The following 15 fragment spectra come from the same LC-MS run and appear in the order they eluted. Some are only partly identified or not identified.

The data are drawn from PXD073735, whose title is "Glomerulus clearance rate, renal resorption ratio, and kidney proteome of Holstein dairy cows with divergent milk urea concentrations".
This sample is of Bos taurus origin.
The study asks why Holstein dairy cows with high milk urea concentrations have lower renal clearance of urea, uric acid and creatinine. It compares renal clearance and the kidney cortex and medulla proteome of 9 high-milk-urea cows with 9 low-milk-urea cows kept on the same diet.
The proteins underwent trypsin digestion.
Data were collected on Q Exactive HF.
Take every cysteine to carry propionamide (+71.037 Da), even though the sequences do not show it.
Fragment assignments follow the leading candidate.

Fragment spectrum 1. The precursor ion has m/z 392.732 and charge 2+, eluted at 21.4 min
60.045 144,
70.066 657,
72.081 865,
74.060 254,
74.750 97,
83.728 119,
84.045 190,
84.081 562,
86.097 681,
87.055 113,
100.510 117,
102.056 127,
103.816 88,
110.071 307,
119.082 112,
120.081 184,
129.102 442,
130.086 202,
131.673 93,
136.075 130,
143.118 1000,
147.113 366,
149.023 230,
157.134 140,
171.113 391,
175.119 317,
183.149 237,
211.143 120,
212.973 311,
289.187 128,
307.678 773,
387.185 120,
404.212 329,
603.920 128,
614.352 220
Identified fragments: no ion series assigned
Leading candidate: unassigned

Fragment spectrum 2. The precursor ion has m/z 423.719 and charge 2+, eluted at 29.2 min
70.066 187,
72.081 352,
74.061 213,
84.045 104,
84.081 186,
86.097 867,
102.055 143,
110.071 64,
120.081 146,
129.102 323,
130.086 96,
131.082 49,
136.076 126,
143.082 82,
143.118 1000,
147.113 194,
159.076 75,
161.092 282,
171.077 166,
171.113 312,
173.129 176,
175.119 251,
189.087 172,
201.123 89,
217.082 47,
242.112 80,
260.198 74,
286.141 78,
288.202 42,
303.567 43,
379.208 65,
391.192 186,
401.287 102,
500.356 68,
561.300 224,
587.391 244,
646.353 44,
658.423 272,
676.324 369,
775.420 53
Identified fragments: 175.12 [y1 +R], 288.20 [y2 +L], 561.30 [y5 +ADS], 676.32 [y6 +D], 171.11 [b2 +GL], 286.14 [b3 +D], 143.12 [a2], 173.13 [int. SL-CO], 201.12 [int. SL], 86.10 [imm. L/I]
Leading candidate: GLDADSLR
Estimated probability: 35%
Could also be: anything else, probability 65%
Probably mixed in: TSASVILR [z=2] - 189.09 [b2], 401.29 [y3], 500.36 [y4], 587.39 [y5], 658.42 [y6]

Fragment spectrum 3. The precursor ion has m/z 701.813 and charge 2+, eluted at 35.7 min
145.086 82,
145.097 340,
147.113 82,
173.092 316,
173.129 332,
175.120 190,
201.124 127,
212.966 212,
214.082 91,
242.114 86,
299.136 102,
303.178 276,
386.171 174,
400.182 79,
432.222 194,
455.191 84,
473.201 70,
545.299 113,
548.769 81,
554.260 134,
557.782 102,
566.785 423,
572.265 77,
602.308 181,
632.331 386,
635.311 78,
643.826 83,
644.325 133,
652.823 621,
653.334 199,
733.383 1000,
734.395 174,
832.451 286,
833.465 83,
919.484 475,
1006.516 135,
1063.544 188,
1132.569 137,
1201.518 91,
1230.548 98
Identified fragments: no ion series assigned
Leading candidate: no peptide assigned

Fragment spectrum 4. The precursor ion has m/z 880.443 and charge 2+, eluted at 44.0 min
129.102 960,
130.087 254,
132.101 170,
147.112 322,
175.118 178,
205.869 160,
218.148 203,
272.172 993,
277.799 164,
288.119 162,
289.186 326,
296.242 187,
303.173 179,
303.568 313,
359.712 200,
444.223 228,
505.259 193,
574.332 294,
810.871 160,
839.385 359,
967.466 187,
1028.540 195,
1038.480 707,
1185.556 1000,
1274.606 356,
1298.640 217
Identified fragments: no ion series assigned
Leading candidate: no peptide assigned

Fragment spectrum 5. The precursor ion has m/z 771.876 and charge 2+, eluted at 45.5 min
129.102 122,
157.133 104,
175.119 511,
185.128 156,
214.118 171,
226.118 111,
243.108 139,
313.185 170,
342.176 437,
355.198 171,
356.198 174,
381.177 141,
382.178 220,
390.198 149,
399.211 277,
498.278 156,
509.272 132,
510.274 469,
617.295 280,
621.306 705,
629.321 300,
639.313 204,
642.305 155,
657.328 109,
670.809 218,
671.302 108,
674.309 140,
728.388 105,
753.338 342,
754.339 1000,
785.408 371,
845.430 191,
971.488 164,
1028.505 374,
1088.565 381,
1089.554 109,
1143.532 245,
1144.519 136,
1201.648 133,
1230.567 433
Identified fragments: no ion series assigned
Leading candidate: no reliable match

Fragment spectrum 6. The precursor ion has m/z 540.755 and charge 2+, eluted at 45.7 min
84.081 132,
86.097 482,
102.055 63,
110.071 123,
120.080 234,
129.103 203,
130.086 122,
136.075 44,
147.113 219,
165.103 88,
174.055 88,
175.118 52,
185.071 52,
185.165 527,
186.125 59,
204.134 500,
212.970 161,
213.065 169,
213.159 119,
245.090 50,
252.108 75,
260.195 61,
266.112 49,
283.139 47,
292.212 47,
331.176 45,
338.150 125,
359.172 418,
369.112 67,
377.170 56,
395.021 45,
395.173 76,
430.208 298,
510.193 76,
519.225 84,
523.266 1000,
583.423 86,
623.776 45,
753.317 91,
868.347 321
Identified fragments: no ion series assigned
Leading candidate: unassigned

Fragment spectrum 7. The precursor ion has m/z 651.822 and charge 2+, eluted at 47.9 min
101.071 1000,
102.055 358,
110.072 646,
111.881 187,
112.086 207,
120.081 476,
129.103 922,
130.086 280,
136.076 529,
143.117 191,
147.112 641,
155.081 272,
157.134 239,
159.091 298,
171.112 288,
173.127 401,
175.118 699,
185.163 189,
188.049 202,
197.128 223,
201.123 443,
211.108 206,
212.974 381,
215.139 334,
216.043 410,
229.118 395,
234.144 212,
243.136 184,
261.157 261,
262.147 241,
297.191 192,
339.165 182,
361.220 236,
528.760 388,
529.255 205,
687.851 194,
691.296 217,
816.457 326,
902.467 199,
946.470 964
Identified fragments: no ion series assigned
Leading candidate: no confident match

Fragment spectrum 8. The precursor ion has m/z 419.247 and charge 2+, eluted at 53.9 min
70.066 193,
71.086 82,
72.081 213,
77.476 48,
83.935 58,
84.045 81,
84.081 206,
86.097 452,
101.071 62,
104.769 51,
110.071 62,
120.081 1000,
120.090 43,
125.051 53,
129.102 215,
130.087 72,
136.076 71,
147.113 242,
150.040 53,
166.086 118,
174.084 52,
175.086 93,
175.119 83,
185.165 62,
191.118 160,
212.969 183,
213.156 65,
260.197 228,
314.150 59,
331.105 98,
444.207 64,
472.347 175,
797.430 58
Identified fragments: no ion series assigned
Leading candidate: unknown

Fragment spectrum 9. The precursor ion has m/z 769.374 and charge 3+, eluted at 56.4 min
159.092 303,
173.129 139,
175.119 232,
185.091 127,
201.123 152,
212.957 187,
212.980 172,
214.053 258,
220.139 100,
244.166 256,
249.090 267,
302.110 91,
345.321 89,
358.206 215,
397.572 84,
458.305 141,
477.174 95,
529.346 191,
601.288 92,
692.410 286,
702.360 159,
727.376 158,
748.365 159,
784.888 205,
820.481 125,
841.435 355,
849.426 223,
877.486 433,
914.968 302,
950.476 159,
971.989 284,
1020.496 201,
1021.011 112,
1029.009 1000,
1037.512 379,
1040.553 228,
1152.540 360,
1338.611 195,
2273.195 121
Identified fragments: no ion series assigned
Leading candidate: not identified
Seems to contain ions of: VTWDSTFCAVNPK [z=2] - 201.12 [b2], 244.17 [y2], 358.21 [y3], 702.36 [y6], 849.43 [y7], 950.48 [y8], 1037.51 [y9], 1152.54 [y10], 1338.61 [y11]

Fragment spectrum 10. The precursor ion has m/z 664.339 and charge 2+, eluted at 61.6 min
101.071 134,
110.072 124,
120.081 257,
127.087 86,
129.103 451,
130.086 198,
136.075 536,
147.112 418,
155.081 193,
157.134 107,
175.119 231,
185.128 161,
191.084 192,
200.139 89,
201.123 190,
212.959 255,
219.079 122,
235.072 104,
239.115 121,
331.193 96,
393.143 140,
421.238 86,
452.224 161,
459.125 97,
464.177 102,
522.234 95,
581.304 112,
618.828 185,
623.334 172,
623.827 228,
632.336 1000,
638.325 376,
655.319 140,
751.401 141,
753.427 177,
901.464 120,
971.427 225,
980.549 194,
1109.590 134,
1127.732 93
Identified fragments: 147.11 [y1 +K], 753.43 [y6], 980.55 [y8 +NL], 1109.59 [y9 +E], 219.08 [b2 +AM(+15.99)], 129.10 [y1-H2O], 130.09 [y1-NH3], 155.08 [b2-CH4SO], 191.08 [a2], 632.34 [prec-CH4SO++], 110.07 [imm. H]
Leading candidate: AM(+15.99)ENLIELHNK
Estimated probability: 55%
Could also be: anything else, probability 45%

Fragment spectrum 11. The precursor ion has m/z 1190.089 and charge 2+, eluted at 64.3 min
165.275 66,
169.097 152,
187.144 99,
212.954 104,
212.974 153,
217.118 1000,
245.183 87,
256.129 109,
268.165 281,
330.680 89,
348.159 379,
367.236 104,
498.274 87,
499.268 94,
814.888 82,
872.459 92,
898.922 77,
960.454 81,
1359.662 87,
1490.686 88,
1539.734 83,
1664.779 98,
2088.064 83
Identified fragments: no ion series assigned
Leading candidate: not identified

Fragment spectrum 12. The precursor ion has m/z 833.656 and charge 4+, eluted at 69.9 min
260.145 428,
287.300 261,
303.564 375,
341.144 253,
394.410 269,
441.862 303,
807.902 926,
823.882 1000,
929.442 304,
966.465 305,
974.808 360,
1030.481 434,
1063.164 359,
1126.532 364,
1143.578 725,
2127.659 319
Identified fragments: no ion series assigned
Leading candidate: unidentified

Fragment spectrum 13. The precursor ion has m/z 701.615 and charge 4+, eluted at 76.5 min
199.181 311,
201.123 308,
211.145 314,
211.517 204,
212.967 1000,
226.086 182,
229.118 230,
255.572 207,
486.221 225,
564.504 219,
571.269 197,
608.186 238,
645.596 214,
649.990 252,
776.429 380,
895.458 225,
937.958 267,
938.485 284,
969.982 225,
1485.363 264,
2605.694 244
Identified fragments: no ion series assigned
Leading candidate: none found

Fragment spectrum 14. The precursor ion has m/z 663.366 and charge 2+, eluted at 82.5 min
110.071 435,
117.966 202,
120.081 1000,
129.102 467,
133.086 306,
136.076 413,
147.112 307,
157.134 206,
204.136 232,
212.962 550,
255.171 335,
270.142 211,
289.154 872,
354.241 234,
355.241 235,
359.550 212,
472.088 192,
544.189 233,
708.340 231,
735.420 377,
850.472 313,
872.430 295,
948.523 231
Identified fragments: no ion series assigned
Leading candidate: unassigned

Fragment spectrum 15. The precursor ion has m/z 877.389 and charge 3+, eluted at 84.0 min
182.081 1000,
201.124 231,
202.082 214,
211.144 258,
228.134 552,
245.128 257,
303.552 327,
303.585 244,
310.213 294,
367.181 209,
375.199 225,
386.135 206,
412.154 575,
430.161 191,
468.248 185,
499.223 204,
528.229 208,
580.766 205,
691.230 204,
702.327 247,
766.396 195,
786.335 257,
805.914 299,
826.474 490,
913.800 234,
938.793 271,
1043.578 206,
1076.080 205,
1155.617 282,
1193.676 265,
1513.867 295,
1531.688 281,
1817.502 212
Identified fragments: no ion series assigned
Leading candidate: unknown